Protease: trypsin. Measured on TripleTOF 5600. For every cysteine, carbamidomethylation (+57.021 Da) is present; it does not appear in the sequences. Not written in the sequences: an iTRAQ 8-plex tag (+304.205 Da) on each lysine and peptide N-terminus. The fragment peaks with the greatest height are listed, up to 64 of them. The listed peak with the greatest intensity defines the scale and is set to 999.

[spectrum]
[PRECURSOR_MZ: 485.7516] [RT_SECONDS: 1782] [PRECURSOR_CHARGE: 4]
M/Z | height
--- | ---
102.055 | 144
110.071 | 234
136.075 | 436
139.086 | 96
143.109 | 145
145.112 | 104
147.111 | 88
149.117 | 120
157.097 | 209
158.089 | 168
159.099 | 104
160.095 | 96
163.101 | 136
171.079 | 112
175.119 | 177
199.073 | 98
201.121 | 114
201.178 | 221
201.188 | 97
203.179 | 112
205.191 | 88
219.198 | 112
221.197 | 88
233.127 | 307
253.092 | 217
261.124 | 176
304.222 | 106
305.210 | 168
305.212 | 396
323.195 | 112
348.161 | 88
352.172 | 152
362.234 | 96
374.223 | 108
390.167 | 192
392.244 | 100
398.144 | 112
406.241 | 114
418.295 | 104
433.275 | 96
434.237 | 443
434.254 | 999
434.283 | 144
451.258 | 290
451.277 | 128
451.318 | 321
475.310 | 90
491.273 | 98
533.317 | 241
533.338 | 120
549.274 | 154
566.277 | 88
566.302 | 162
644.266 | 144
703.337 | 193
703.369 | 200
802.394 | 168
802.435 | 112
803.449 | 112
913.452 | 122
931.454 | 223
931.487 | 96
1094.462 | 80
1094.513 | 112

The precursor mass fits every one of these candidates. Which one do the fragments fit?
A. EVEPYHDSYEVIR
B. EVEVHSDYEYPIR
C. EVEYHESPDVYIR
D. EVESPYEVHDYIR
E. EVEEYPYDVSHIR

D

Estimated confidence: fairly confident
Matched peaks: immonium E = 102.055, immonium H = 110.071, immonium Y = 136.075, y1-NH3 = 158.089, y1 = 175.119, intact tag = 305.210, y5^2 = 352.172, y3-NH3 = 434.237, b1 = 434.254, y3 = 451.258, b2 = 533.317, y4-NH3 = 549.274, y4 = 566.302, y5 = 703.337, y6 = 802.435, y7-H2O = 913.452, y7 = 931.454, y8 = 1094.513